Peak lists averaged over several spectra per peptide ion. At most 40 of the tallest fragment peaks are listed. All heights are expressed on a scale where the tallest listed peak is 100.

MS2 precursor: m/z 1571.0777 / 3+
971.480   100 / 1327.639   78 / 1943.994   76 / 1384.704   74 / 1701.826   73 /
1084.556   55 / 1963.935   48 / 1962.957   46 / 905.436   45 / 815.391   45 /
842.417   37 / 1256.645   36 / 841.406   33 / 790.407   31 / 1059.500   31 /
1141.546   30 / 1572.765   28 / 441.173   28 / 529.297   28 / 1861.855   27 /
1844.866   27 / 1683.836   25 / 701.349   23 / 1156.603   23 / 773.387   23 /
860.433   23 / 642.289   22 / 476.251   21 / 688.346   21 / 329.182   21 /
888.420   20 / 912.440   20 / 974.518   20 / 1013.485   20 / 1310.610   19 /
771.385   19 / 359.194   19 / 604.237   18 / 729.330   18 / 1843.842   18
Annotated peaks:
359.194	y3 +DPK
529.297	y5 +AV
701.349	y7 +GD
815.391	y8 +N
971.480	y10 +GV
1084.556	y11 +I
1256.645	y13 +TA
1384.704	y15 +GA
1943.994	y19
329.182	b3 +LTN
476.251	b4 +F
790.407	b7 +SNL
905.436	b8 +D
1701.826	b15
1963.935	b17 +FD
773.387	b7-NH3
888.420	b8-NH3
1861.855	b33-H2O 2+
688.346	internal PYIWGA
ID: LTNFSNLDPDMLN[Deamidated]KPFDPNN[Deamidated]DYSIPYIWGATAIGVNGDAVDPK
How sure: doubtful
Alternative assignments: LTNFSNLDPDMLN[Deamidated]KPFDPN[Deamidated]NDYSIPYIWGATAIGVNGDAVDPK (doubtful); LTNFSNLDPDMLNKPFDPN[Deamidated]N[Deamidated]DYSIPYIWGATAIGVNGDAVDPK (doubtful)
The peaks do not settle the modification site.
From protein: Spermidine/putrescine-binding periplasmic protein (potD, P0AFK9)
Residues: 104-146

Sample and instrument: The sample is from Escherichia coli. The fragments were produced by HCD.